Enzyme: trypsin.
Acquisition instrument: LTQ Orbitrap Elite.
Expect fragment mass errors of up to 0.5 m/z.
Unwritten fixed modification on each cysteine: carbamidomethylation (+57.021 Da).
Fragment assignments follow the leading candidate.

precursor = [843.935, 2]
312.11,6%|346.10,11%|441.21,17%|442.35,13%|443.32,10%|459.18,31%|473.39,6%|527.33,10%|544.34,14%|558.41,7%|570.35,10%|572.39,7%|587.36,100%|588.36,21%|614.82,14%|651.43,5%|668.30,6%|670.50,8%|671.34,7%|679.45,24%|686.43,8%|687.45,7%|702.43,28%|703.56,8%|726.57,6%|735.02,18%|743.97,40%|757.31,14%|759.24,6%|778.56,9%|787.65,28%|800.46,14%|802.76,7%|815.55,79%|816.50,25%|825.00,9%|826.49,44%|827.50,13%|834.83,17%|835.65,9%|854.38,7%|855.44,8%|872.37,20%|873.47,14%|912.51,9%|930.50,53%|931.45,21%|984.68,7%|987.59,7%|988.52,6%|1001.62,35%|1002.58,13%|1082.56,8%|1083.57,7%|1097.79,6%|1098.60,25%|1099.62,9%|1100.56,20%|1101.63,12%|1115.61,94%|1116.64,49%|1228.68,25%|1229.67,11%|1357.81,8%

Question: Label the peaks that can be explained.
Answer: 473.39: y4; 587.36: y5 +N; 702.43: y6 +D; 815.55: y7 +L; 930.50: y8 +D; 1001.62: y9 +A; 1115.61: y10 +N; 558.41: y10^2+; 1228.68: y11 +I; 614.82: y11^2+; 1357.81: y12 +E; 679.45: y12^2+; 743.97: y13^2+ +E; 787.65: y14^2+ +S; 459.18: b4; 572.39: b5 +I; 686.43: b6 +N; 757.31: b7 +A; 872.37: b8 +D; 1100.56: b10 +LD; 570.35: y5-NH3; 912.51: y8-H2O; 1098.60: y10-NH3; 670.50: y12-H2O^2+; 735.02: y13-H2O^2+; 778.56: y14-H2O^2+; 312.11: b3-H2O; 441.21: b4-H2O; 668.30: b6-H2O; 854.38: b8-H2O; 855.44: b8-NH3; 1082.56: b10-H2O; 544.34: a5; 834.83: prec-H2O^2+; 588.36: y5 iso1; 703.56: y6 iso1; 816.50: y7 iso1; 873.47: b8 iso1; 931.45: y8 iso1; 1002.58: y9 iso1; 1099.62: y10-NH3 iso1; 1101.63: b10 iso1; 1116.64: y10 iso1; 1229.67: y11 iso1

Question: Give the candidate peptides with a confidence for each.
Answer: LSEEINADLDNGIRK
Reliability: 0.99

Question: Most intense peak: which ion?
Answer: m/z 587.36 is identified as y5, representing the last 5 residues (NGIRK), charge 1+.

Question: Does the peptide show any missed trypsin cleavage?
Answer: n = 1; after R14.